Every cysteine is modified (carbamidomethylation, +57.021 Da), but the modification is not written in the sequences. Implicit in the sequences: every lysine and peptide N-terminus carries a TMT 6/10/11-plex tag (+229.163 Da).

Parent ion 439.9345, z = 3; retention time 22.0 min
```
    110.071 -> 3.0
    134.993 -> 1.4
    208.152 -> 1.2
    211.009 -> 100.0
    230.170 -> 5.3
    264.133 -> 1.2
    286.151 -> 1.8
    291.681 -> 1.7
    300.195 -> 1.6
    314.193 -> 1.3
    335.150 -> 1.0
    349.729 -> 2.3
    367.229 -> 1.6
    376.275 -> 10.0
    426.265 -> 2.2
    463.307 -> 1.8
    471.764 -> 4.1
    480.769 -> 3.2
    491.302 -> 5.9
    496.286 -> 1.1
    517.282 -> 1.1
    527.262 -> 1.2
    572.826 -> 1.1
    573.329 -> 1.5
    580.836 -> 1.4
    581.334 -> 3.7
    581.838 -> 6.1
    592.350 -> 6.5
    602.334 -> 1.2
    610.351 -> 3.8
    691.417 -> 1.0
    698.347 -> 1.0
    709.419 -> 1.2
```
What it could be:
#1 RGPSVTDK, probability 0.99
Molecular formula: C51[13C]8H102N14[15N]2O17 | Calculated mass: 1316.7818 Da | Error: -0.1 ppm | Matched intensity: 23% | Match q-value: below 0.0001 | Organism: Mus musculus | Neutral mass: 1316.782 Da | Stretches of unproven order: R1-S4
Identified fragments: [(230.170, "cleaved tag"), (314.193, "b4^2"), (376.275, "y1"), (426.265, "b2-NH3"), (471.764, "b7^2"), (491.302, "y2"), (592.350, "y3"), (610.351, "b4-NH3"), (691.417, "y4"), (709.419, "b5-NH3")]

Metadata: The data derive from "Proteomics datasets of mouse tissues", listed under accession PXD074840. Organism(s): Mus musculus. Enzyme: trypsin. The fragmentation method was HCD, and the measurements were made on Orbitrap Exploris 240.